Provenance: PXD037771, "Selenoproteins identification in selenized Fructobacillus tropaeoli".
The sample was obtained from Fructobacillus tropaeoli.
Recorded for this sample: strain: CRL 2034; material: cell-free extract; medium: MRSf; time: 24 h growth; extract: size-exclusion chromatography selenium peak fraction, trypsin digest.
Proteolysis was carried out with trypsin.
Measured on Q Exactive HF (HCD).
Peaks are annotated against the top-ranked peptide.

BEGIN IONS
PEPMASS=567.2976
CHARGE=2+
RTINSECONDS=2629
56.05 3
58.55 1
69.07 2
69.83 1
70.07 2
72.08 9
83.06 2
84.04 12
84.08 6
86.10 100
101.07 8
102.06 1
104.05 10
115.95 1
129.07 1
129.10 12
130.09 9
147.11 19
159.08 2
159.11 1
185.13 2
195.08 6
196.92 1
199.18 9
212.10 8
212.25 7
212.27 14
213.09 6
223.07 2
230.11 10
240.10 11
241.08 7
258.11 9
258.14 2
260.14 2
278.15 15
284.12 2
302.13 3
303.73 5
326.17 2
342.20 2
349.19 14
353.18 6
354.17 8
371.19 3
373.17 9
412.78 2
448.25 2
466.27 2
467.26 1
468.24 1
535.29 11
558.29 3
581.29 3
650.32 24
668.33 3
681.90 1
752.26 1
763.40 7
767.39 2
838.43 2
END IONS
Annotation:
| m/z | ion |
|---|---|
| 86.10 | imm. L/I |
| 650.32 | y6 |
| 147.11 | y1 |
| 278.15 | y2 |
| 349.19 | y3 |
| 84.04 | imm. E-18 |
| 129.10 | y1-18 |
| 240.10 | b2-18 |
| 535.29 | y5 |
| 230.11 | a2 |
| 104.05 | imm. M |
| 72.08 | imm. V |
| 373.17 | int(DSVA) |
| 258.11 | b2 |
| 130.09 | y1-17 |
| 354.17 | b3-17 |
| 101.07 | a1 |
| 241.08 | b2-17 |
| 763.40 | y7 |
| 353.18 | b3-18 |
| 84.08 | imm. K-17 |
| 668.33 | b6-18 |
| 581.29 | b5-18 |
| 302.13 | int(DSV) |
| 371.19 | b3 |
| 558.29 | prec-18^2 |
| 767.39 | b7-18 |
| 260.14 | y2-18 |
| 342.20 | int(LID) |
| 284.12 | int(DSV-18) |
| 466.27 | b4-18 |
| 448.25 | y4 |
| 838.43 | b8-18 |
| 102.06 | imm. E |
ID: QELIDSVAMK (99%)
Mods: none; Elemental formula: C48H84N12O17S; Share of listed intensity explained: 79%; From protein: DNA-binding protein HU (FTRO_0011000, A0A3F3H072)